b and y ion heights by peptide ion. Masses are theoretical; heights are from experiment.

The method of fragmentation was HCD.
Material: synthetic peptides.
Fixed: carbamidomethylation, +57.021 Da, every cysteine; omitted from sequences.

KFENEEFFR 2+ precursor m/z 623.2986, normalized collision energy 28
"175.119","130" (y1)
"276.171","155" (b2)
"322.187","69" (y2)
"405.213","102" (b3)
"469.256","174" (y3)
"519.256","21" (b4)
"559.251","53" (y8^2)
"598.298","175" (y4)
"648.299","31" (b5)
"727.341","127" (y5)
"777.341","51" (b6)
"841.384","427" (y6)
"924.410","50" (b7)
"970.427","868" (y7)
"1071.478","32" (b8)
"1117.495","999" (y8)

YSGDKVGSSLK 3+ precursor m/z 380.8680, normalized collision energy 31
"147.113","362" (y1)
"251.103","73" (b2)
"260.197","97" (y2)
"347.229","61" (y3)
"359.727","168" (y7^2)
"417.240","100" (y8^2)
"423.151","18" (b4)
"434.261","64" (y4)
"445.751","298" (y9^2)
"489.267","999" (y10^2)
"491.282","673" (y5)
"551.246","14" (b5)
"590.351","436" (y6)
"718.446","75" (y7)
"833.473","43" (y8)

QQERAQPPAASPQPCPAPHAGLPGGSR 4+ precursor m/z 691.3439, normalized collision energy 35
"175.119","96" (y1)
"257.124","30" (b2)
"307.156","27" (b5^2)
"319.172","19" (y3)
"371.186","74" (b6^2)
"376.194","30" (y4)
"386.167","18" (b3)
"419.712","295" (b7^2)
"458.563","46" (y14^3)
"468.238","164" (b8^2)
"473.247","361" (y5)
"474.754","264" (y10^2)
"503.757","157" (b9^2)
"510.273","34" (y11^2)
"533.600","55" (y16^3)
"539.275","141" (b10^2)
"542.268","48" (b4)
"558.799","391" (y12^2)
"582.791","117" (b11^2)
"586.331","38" (y6)
"613.305","160" (b5)
"631.318","46" (b12^2)
"638.814","123" (y13^2)
"642.320","47" (y20^3)
"643.352","230" (y7)
"674.671","171" (y21^3)
"687.341","890" (y14^2)
"695.347","32" (b13^2)
"714.389","349" (y8)
"741.364","999" (b6)
"751.370","20" (y15^2)
"799.896","195" (y16^2)
"838.417","36" (b7)
"843.412","74" (y17^2)
"851.448","84" (y9)
"878.931","30" (y18^2)
"914.450","32" (y19^2)
"948.501","416" (y10)
"962.976","40" (y20^2)
"1006.506","90" (b9)
"1019.538","41" (y11)
"1077.544","113" (b10)
"1116.591","364" (y12)
"1164.576","220" (b11)
"1276.621","31" (y13)
"1373.674","202" (y14)
"1598.786","22" (y16)

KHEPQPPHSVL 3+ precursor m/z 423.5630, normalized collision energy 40
"132.102","999" (y1)
"198.106","72" (b3^2)
"231.170","141" (y2)
"246.632","377" (b4^2)
"266.161","679" (b2)
"310.661","123" (b5^2)
"318.202","25" (y3)
"325.187","22" (y6^2)
"359.188","822" (b6^2)
"395.204","883" (b3)
"407.714","380" (b7^2)
"455.261","427" (y4)
"476.243","340" (b8^2)
"492.257","161" (b4)
"519.759","99" (b9^2)
"552.314","348" (y5)
"620.315","232" (b5)
"649.367","914" (y6)
"717.368","119" (b6)
"814.421","45" (b7)

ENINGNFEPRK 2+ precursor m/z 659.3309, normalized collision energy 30
"147.113","155" (y1)
"244.093","851" (b2)
"303.214","25" (y2)
"357.177","50" (b3)
"400.267","765" (y3)
"481.246","140" (y8^2)
"529.309","144" (y4)
"537.788","140" (y9^2)
"594.810","150" (y10^2)
"676.378","225" (y5)
"790.421","208" (y6)
"847.442","573" (y7)
"961.485","999" (y8)
"1074.569","224" (y9)

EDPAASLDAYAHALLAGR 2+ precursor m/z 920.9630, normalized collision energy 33
"175.119","81" (y1)
"232.140","97" (y2)
"245.077","110" (b2)
"303.178","195" (y3)
"342.130","64" (b3)
"413.167","140" (b4)
"416.262","174" (y4)
"484.204","246" (b5)
"521.793","55" (y10^2)
"529.346","138" (y5)
"571.236","124" (b6)
"579.307","50" (y11^2)
"600.383","225" (y6)
"635.849","44" (y12^2)
"679.365","148" (y13^2)
"684.320","56" (b7)
"714.883","181" (y14^2)
"737.442","376" (y7)
"750.402","58" (y15^2)
"798.928","999" (y16^2)
"808.479","394" (y8)
"856.442","53" (y17^2)
"870.384","73" (b9)
"971.542","358" (y9)
"1033.447","24" (b10)
"1042.579","407" (y10)
"1104.484","13" (b11)
"1157.606","602" (y11)
"1241.543","32" (b12)
"1270.690","282" (y12)
"1312.580","27" (b13)
"1357.722","538" (y13)
"1425.664","25" (b14)
"1428.759","234" (y14)
"1499.797","79" (y15)
"1538.749","14" (b15)
"1596.849","30" (y16)

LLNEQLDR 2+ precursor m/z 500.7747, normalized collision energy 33
"175.119","376" (y1)
"227.175","215" (b2)
"290.146","89" (y2)
"403.230","116" (y3)
"444.233","56" (y7^2)
"531.289","164" (y4)
"660.331","232" (y5)
"774.374","999" (y6)
"887.458","240" (y7)

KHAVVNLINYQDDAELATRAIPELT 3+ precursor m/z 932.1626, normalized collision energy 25
"120.066","10" (y1)
"233.150","72" (y2)
"266.161","14" (b2)
"436.267","17" (b4)
"459.245","567" (y4)
"535.335","19" (b5)
"755.886","21" (b13^2)
"762.462","26" (b7)
"791.405","34" (b14^2)
"855.926","74" (b15^2)
"875.546","52" (b8)
"900.515","26" (y8)
"912.468","37" (b16^2)
"971.552","64" (y9)
"989.589","31" (b9)
"1076.561","25" (b19^2)
"1112.079","128" (b20^2)
"1152.652","18" (b10)
"1168.621","999" (b21^2)
"1281.669","75" (b23^2)